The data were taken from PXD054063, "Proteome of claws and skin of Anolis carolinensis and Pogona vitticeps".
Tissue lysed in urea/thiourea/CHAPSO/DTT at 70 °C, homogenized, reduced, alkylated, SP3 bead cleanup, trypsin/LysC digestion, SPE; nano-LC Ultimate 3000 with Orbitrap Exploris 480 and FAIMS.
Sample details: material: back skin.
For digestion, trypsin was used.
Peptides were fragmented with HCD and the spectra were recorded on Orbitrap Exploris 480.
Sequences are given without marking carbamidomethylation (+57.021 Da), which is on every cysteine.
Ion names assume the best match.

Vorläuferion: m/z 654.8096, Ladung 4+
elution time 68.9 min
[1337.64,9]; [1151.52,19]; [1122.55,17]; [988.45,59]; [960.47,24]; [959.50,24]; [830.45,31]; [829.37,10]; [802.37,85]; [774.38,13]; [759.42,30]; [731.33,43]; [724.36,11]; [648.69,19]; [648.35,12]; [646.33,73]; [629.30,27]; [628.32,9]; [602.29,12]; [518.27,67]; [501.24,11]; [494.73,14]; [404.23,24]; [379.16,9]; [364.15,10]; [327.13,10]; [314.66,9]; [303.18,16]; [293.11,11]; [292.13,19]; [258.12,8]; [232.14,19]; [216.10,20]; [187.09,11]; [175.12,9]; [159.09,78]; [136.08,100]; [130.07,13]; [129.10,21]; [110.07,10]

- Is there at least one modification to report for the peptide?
  None.

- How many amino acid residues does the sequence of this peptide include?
  It has 23 residues.

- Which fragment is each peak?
  175.12 → y(1)
232.14 → y(2)
303.18 → y(3)
404.23 → y(4)
518.27 → y(5)
646.33 → y(6)
759.42 → y(7)
830.45 → y(8)
959.50 → y(9)
1122.55 → y(10)
1337.64 → y(12)
602.29 → b(6)
731.33 → b(7)
802.37 → b(8)
988.45 → b(9)
494.73 → b(9)^2
1151.52 → b(10)
829.37 → b(14)^2
501.24 → y(5)-NH3
628.32 → y(6)-H2O
629.30 → y(6)-NH3
314.66 → y(6)-H2O^2
724.36 → y(13)-H2O^2
774.38 → a(8)
216.10 → internal QS
258.12 → internal AW
292.13 → internal YQ
293.11 → internal YE
364.15 → internal YEA
379.16 → internal YQS
136.08 → imm(Y)
159.09 → imm(W)

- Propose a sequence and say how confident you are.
  SSRAEAEAWYQSQYEALQNTAGR
Match confidence: 99%
Also possible: none

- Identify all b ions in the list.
  b6, b7, b8, b9, b10 and b14.

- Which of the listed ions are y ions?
  y1, y2, y3, y4, y5, y6, y7, y8, y9, y10 and y12.

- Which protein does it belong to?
  Keratin, type II cytoskeletal cochleal-like (LOC110090297, A0A6J0VFV2, Pogona vitticeps), residues 381 to 403.

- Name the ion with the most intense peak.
  m/z 136.08: imm(Y), the immonium ion of tyrosine.